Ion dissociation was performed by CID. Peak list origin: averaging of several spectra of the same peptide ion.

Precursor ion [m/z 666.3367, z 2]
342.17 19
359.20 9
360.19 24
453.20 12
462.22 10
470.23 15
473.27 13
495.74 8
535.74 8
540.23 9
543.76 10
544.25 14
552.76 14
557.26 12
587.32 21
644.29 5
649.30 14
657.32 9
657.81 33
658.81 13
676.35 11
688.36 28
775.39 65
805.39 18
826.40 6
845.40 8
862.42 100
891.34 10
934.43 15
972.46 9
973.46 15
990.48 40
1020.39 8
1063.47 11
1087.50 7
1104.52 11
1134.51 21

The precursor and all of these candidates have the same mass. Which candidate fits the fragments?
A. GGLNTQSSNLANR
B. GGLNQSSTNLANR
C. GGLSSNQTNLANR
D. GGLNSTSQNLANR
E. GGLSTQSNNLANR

The answer is B.

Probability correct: 99%
Interpreted peaks: 360.19 is y3 | 473.27 is y4 | 587.32 is y5 | 688.36 is y6 | 775.39 is y7 | 862.42 is y8 | 990.48 is y9 | 495.74 is y9^2 | 1104.52 is y10 | 552.76 is y10^2 | 342.17 is b4 | 470.23 is b5 | 557.26 is b6 | 644.29 is b7 | 972.46 is b10 | 845.40 is y8-NH3 | 973.46 is y9-NH3 | 1087.50 is y10-NH3 | 543.76 is y10-H2O^2 | 544.25 is y10-NH3^2 | 453.20 is b5-NH3 | 540.23 is b6-NH3 | 657.32 is parent-H2O^2 | 657.81 is parent-NH3^2